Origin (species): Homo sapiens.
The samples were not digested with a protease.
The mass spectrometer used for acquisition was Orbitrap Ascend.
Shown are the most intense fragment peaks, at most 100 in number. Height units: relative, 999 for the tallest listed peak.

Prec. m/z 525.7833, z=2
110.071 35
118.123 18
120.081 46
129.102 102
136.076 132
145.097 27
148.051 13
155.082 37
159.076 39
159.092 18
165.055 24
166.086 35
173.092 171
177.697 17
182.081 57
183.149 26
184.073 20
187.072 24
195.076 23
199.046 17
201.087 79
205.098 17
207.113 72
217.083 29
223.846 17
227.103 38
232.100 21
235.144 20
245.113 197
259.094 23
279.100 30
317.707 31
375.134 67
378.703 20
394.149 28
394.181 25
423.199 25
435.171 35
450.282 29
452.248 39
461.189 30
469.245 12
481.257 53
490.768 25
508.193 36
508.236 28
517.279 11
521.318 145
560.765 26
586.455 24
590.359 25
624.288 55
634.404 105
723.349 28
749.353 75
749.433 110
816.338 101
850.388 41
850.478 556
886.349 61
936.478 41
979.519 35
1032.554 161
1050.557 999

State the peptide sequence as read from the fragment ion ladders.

The precursor sits at m/z 525.7833 with charge 2+, so the neutral mass is 1049.552 Da.

y-ion series, C-terminus onward, starting at 19.018 (water plus a proton):
y1 166.086: +147.068 = F
y3 450.282: +284.196 = a gap that may be K + R (this step gives no order)
y4 521.318: +71.036 = A
y5 634.404: +113.086 = L/I
y6 749.433: +115.029 = D
y7 850.478: +101.045 = T
y8 979.519: +129.041 = E
The last y ion falls 71.04 short of MH+, which corresponds to A

Putting the steps together: AETDLA<gap 284.196>F. This is not a full sequence. L = Leu or Ile.

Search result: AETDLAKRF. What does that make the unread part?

- KR: calculated 284.196, observed 284.196
Its calculated mass is 1049.551 Da, and the precursor gives 1049.552.

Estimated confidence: 0.99
Labelled peaks: 166.086 is y1, 450.282 is y3, 521.318 is y4, 634.404 is y5, 317.707 is y5++, 749.433 is y6, 850.478 is y7, 979.519 is y8, 201.087 is b2, 481.257 is y8-H2O++, 173.092 is a2, 1050.557 is precursor, 120.081 is imm. F